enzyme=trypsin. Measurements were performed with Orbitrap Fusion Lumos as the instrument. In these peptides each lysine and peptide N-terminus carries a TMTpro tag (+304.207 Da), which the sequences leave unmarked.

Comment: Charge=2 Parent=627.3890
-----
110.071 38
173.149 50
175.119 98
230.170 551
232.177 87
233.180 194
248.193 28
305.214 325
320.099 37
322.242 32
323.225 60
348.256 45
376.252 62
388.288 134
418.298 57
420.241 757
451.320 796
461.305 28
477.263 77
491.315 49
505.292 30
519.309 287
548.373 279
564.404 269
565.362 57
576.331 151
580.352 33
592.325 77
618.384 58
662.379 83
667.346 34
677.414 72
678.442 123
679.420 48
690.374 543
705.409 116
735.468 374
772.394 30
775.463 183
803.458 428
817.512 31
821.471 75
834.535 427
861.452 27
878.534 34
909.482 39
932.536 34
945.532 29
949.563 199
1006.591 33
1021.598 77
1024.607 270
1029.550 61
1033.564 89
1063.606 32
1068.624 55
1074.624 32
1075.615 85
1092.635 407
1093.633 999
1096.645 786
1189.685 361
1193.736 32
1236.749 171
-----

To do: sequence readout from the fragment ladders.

For the precursor at m/z 627.3890 in charge state 2+, the neutral mass is 1252.763 Da.

y series, reading in from the C-terminus, initial value water plus a proton (19.018):
y1 451.320: +432.302 = K(+304.21)
y2 564.404: +113.084 = L/I
y 678.442: +114.038 = a mass that would fit N, or G + G
y 878.534: +200.092 = maybe A + E; order not shown
Final y -> MH+: 375.24 = A with the terminal +304.21

b series (read from the N-terminus; start 1.007, a proton):
b1 376.252: +375.245 = A with the terminal +304.21
b2 505.292: +129.040 = E
b3 576.331: +71.039 = A
b 690.374: +114.043 = a mass that would fit N, or G + G
b 803.458: +113.084 = L/I
MH+ - H2O - last b ion: 432.30 = K(+304.21)

These steps get as far as AEA[114.043 Da]LK, leaving the gaps open. L stands for leucine or isoleucine, which have the same mass.

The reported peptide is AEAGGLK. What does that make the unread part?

114.043 Da is GG, whose residues add up to 114.043.
The whole peptide comes to 1252.764 Da, against 1252.763 measured.

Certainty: fairly confident
Annotated peaks:
* 305.21 = intact tag
* 348.26 = a1
* 376.25 = b1
* 451.32 = y1
* 505.29 = b2
* 564.40 = y2
* 576.33 = b3
* 618.38 = precursor-H2O(2+)
* 662.38 = a5
* 678.44 = y4
* 690.37 = b5
* 775.46 = a6
* 803.46 = b6
* 878.53 = y6